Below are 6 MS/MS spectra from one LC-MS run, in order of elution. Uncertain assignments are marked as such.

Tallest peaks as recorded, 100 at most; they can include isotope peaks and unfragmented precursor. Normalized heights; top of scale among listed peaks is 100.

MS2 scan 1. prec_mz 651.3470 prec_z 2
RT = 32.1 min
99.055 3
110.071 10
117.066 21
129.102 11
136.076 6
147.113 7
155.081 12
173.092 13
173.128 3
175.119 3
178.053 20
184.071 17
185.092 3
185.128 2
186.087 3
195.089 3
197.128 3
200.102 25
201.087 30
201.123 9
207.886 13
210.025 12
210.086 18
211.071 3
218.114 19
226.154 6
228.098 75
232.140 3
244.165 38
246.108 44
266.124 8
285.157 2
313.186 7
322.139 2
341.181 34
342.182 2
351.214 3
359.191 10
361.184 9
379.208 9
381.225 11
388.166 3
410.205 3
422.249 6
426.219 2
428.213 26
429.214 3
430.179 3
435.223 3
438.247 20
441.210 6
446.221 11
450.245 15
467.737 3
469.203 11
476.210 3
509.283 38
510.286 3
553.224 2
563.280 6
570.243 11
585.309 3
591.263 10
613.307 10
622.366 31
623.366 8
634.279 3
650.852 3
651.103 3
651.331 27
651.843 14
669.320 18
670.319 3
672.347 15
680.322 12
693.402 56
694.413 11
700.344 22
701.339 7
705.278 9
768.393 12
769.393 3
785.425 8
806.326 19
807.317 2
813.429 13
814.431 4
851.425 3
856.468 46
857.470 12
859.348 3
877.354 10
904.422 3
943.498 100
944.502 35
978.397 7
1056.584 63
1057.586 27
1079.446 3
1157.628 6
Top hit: (cam)-STLSYAIAGHPK
Conf.: more likely than not, 75%
Peak assignments: 110.071 Imm-H, 117.066 a1, 129.102 y1-H2O, 136.076 Imm-Y, 147.113 y1, 173.128 internal-LS-CO, 185.128 internal-AI, 195.089 internal-GH, 201.123 internal-LS, 218.114 a2, 226.154 y2-H2O, 228.098 b2-H2O, 244.165 y2, 246.108 b2, 266.124 internal-AGH, 313.186 internal-AIAG, 322.139 internal-SYA, 341.181 b3-H2O, 342.182 b3-H2O+i, 359.191 b3, 379.208 internal-IAGH, 381.225 y3, 428.213 b4-H2O, 429.214 b4-H2O+i, 435.223 internal-LSYA, 438.247 y4, 446.221 b4, 509.283 y5, 510.286 y5+i, 622.366 y6, 623.366 y6+i, 680.322 b6, 693.402 y7, 856.468 y8, 857.470 y8+i, 943.498 y9, 944.502 y9+i, 1056.584 y10, 1057.586 y10+i, 1157.628 y11

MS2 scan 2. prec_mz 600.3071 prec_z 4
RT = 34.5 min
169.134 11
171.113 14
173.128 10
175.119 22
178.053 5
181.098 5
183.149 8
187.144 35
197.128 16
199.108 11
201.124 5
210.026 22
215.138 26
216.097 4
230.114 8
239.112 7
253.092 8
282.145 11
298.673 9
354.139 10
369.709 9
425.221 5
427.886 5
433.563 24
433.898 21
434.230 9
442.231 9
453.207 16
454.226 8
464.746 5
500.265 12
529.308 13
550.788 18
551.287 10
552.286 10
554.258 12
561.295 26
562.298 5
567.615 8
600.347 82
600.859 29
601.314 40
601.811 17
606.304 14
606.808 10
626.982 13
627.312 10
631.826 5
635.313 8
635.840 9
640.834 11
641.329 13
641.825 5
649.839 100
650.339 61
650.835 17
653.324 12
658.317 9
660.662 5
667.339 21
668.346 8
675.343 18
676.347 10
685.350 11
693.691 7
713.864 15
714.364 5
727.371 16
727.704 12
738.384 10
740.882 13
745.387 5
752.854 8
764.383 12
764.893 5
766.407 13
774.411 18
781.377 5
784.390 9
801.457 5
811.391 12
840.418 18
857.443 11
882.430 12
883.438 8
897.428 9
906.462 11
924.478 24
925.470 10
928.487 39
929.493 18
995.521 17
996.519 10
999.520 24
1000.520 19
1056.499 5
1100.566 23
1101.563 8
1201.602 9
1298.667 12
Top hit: unknown

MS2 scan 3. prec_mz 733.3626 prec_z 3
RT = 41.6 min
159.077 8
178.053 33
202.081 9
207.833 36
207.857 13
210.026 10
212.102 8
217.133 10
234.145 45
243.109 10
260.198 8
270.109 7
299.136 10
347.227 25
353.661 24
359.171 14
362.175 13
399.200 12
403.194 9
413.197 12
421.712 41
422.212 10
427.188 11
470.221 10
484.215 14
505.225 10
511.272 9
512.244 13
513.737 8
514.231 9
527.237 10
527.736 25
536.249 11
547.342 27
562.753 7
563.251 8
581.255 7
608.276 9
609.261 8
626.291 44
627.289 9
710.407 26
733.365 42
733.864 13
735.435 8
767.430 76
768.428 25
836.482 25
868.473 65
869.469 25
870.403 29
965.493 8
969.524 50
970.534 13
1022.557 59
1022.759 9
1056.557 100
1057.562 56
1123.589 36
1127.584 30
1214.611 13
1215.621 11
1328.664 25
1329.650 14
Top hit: (cam)-GPDGKNPFNSASTTGYSLISK
Conf.: more likely than not, 65%
Not ruled out: GPD(cam)GKNPFNSASTTGYSLISK - less likely, 5%
The peaks do not settle the modification site.
Peak assignments under the best match: 159.077 internal-SA, 202.081 internal-NS, 212.102 b2, 234.145 y2, 270.109 internal-PDG, 299.136 a3, 347.227 y3, 353.661 b7-NH3²⁺, 359.171 internal-NPF, 362.175 b7²⁺, 427.188 b8-NH3²⁺, 484.215 b9-NH3²⁺, 512.244 b5, 527.237 b10-H2O²⁺, 527.736 b10-NH3²⁺, 536.249 b10²⁺, 547.342 y5, 562.753 b11-H2O²⁺, 563.251 b11-NH3²⁺, 608.276 b6-H2O, 609.261 b6-NH3, 626.291 b6, 627.289 b6+i, 710.407 y6, 733.365 prec³⁺, 767.430 y7, 768.428 y7+i, 868.473 y8, 870.403 b8, 969.524 y9, 970.534 y9+i, 1056.557 y10, 1057.562 y10+i, 1127.584 y11, 1214.611 y12, 1215.621 y12+i, 1328.664 y13

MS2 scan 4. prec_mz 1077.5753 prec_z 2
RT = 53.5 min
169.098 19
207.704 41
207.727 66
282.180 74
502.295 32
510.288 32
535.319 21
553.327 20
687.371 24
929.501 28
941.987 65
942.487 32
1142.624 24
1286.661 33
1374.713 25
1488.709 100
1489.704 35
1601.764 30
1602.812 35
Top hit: GLTPALIDSGSGGVELNAANVAK
Conf.: highly likely, 90%
Monoisotopic mass: 2153.1328 Da
Protein match: Phosphate-binding protein (RAM_46195, A0A9R0P7J7)
Taxon: Amycolatopsis mediterranei
Specificity: one end was not made by the enzyme
Peak assignments: 282.180 internal-PAL, 502.295 y5, 510.288 internal-PALID, 535.319 b6-H2O, 553.327 b6, 687.371 y7, 929.501 y9, 941.987 y20²⁺, 942.487 y20²⁺+i, 1142.624 y12, 1286.661 y14, 1488.709 y16, 1489.704 y16+i

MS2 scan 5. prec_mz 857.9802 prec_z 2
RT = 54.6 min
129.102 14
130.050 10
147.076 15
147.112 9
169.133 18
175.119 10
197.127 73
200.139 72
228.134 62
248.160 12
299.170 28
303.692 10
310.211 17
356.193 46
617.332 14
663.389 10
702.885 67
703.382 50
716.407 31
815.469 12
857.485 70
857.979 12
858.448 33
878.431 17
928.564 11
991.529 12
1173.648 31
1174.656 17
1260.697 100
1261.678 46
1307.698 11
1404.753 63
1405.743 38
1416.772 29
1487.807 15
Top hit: (cam)-GLAGVSGSTLVVNLAGSR
Conf.: more likely than not, 70%
Peak assignments: 175.119 y1, 200.139 a2, 228.134 b2, 299.170 b3, 356.193 b4, 617.332 y6, 716.407 y7, 815.469 y8, 857.979 prec²⁺, 928.564 y9, 1173.648 y12, 1174.656 y12+i, 1260.697 y13, 1416.772 y15, 1487.807 y16

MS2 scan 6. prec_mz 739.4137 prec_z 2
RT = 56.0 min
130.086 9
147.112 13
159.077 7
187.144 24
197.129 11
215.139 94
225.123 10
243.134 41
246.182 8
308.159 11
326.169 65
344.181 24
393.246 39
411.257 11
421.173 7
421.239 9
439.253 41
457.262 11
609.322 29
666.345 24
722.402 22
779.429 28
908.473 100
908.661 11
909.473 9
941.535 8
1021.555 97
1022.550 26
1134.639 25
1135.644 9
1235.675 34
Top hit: ELTLLELSE(cam)FVK
Conf.: about even, 50%
Not ruled out: ELTLLE(cam)LSEFVK - less likely, 20%
The peaks do not settle the modification site.
Peak assignments under the best match: 130.086 y1-NH3, 147.112 y1, 215.139 a2, 225.123 b2-H2O, 243.134 b2, 246.182 y2, 326.169 b3-H2O, 344.181 b3, 393.246 y3, 421.173 internal-SE(cam)F, 439.253 b4-H2O, 457.262 b4, 666.345 y5, 779.429 y6, 908.473 y7, 909.473 y7+i, 1021.555 y8, 1022.550 y8+i, 1134.639 y9, 1135.644 y9+i

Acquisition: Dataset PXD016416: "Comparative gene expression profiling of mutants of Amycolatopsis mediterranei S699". In terms of species, the sample is from Amycolatopsis mediterranei S699. The proteins had been digested by trypsin. The mass spectrometer used for acquisition was Q Exactive.